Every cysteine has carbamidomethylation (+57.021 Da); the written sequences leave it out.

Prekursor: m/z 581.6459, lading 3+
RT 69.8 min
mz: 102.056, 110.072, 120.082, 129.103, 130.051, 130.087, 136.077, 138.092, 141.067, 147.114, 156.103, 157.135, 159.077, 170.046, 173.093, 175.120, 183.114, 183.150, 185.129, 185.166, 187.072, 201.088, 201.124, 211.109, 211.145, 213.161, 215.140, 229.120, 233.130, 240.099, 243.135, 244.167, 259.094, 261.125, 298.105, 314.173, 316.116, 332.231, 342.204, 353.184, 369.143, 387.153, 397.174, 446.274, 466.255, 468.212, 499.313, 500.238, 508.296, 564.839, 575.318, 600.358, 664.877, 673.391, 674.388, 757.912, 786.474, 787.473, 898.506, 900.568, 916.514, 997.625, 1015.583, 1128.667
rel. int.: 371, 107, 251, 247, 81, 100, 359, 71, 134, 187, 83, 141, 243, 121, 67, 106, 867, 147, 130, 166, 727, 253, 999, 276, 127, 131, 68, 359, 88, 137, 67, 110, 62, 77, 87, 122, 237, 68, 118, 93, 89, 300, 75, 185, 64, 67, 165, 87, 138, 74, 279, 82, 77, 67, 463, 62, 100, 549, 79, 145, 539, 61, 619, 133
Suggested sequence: EVGEEAIVELVENGKK (99%)
Formula: C75H127N19O28 | Calculated mass: 1741.9098 Da | Precursor error: +3.5 ppm | Source protein: Myosin-9 (MYH9, P35579) | Order not shown by the fragments: E1-V2, G3-E4, G14-K15
Fragment ions: 147.114: y1; 332.231: y3; 446.274: y4; 575.318: y5; 674.388: y6; 787.473: y7; 916.514: y8; 1015.583: y9; 508.296: y9^2; 1128.667: y10; 564.839: y10^2; 600.358: y11^2; 664.877: y12^2; 757.912: y14^2; 229.120: b2; 129.103: y1-H2O; 130.087: y1-NH3; 898.506: y8-H2O; 211.109: b2-H2O; 397.174: b4-H2O; 102.056: a1; 201.124: a2; 157.135: internal-AI-CO; 159.077: internal-GE-CO; 173.093: internal-EA-CO; 185.129: internal-AI; 185.166: internal-IV-CO; 187.072: internal-GE; 201.088: internal-EA; 213.161: internal-IV; 215.140: internal-EL-CO; 243.135: internal-EL; 259.094: internal-EE; 298.105: internal-GEE-H2O; 314.173: internal-EAI; 316.116: internal-GEE; 342.204: internal-IVE; 387.153: internal-GEEA

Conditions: The specimen is from Homo sapiens. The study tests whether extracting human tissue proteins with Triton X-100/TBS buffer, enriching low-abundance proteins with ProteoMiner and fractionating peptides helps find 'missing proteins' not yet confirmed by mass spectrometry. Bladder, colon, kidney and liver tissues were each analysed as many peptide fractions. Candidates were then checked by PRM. These are HCD spectra.